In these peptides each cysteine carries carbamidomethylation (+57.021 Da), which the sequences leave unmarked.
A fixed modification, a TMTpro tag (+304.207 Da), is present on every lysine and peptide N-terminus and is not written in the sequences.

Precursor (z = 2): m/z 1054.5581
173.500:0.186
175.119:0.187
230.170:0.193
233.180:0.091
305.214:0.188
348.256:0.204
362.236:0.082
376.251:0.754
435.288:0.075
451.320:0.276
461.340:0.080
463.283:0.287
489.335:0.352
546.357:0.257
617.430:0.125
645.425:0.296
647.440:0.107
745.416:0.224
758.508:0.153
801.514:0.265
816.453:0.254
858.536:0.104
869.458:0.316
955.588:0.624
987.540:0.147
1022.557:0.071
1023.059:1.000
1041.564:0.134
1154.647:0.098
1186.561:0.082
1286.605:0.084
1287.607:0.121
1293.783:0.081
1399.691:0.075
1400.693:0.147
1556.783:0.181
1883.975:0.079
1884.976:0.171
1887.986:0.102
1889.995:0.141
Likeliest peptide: AIGVLTSGGDAQGM[+15.9949]NAAVR
Reliability: high
Other candidates: none close
Chemical formula: C81[13C]7H151N25[15N]2O30S | Calculated mass: 2107.1016 Da | Precursor error: +0.0 ppm | Share of listed intensity explained: 39% | Cleavages seen: 6 of 18 | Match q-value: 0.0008 | Neutral mass: 2107.102 Da | Residues whose order the peaks leave open: T6-V18
Matched peaks: {"y1": 175.119, "b1": 376.251, "b2": 489.335, "b3": 546.357, "b4": 645.425, "b5": 758.508, "y9-64": 869.458, "y14-64": 1286.605, "y15-64": 1399.691, "a1": 348.256, "a2": 461.340, "a4": 617.430, "prec-64(2+)": 1022.557, "tag ion": 305.214, "y14-64 isotope": 1287.607}

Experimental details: This one is from Rattus norvegicus. Experimental condition: material: whole brain. Proteolysis was carried out with trypsin. Acquisition: HCD on Orbitrap Fusion.